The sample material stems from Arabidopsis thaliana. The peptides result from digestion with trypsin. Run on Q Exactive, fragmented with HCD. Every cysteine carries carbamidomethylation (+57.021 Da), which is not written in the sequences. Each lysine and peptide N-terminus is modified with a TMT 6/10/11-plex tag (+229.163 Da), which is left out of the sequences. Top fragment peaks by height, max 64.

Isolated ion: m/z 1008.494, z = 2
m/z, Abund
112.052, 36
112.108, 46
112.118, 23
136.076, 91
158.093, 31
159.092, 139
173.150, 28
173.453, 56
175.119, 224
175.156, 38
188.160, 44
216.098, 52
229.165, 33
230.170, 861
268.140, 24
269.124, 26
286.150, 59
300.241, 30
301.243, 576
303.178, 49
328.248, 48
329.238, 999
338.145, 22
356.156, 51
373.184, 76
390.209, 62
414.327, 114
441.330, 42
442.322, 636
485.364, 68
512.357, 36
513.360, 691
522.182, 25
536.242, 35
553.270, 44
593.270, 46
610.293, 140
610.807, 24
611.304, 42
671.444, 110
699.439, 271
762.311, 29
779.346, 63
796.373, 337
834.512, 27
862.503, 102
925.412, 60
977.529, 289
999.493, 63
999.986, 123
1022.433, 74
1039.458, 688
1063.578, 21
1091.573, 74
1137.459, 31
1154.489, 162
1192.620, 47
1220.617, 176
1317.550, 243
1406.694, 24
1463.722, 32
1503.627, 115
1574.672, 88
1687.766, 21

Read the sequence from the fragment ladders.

The precursor m/z of 1008.494 at charge 2+ translates to a neutral mass of 2014.973 Da.

From a start of water plus a proton (19.018), the y ions read from the C-terminal end:
y1 175.119: +156.101 = R
y2 303.178: +128.059 = Q
y3 390.209: +87.031 = S
y4 553.270: +163.061 = Y
y5 610.293: +57.023 = G
y6 796.373: +186.080 = W
y7 925.412: +129.039 = E
y8 1039.458: +114.046 = N
y9 1154.489: +115.031 = D
y10 1317.550: +163.061 = Y
y11 1503.627: +186.077 = W
y12 1574.672: +71.045 = A
Final y -> MH+: 441.31 = maybe L/I + V, after taking off the terminal +229.16; order not shown

b series, read from the N-terminus, beginning at a proton (1.007):
b1 329.238: +328.231 = V with the terminal +229.16
b2 442.322: +113.084 = L/I
b3 513.360: +71.038 = A
b4 699.439: +186.079 = W
b5 862.503: +163.064 = Y
b6 977.529: +115.026 = D
b7 1091.573: +114.044 = N
b8 1220.617: +129.044 = E
b9 1406.694: +186.077 = W
b10 1463.722: +57.028 = G

Peptide matched to the spectrum: VIAWYDNEWGYSQR, computed mass 2014.974 Da. Note that the steps do not separate L from I.

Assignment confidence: 0.99
Annotated peaks: 136.076 [immonium Y]; 158.093 [y1-17]; 159.092 [immonium W]; 175.119 [y1]; 216.098 [internal SQ]; 230.170 [whole tag]; 286.150 [y2-17]; 301.243 [a1]; 303.178 [y2]; 329.238 [b1]; 373.184 [y3-17]; 390.209 [y3]; 414.327 [a2]; 442.322 [b2]; 485.364 [a3]; 513.360 [b3]; 522.182 [internal YDNE]; 536.242 [y4-17]; 553.270 [y4]; 593.270 [y5-17]; 610.293 [y5]; 671.444 [a4]; 699.439 [b4]; 779.346 [y6-17]; 796.373 [y6]; 834.512 [a5]; 862.503 [b5]; 925.412 [y7]; 977.529 [b6]; 999.493 [parent-18^2]; 999.986 [parent-17^2]; 1022.433 [y8-17]; 1039.458 [y8]; 1063.578 [a7]; 1091.573 [b7]; 1137.459 [y9-17]; 1154.489 [y9]; 1192.620 [a8]; 1220.617 [b8]; 1317.550 [y10]; 1406.694 [b9]; 1463.722 [b10]; 1503.627 [y11]; 1574.672 [y12]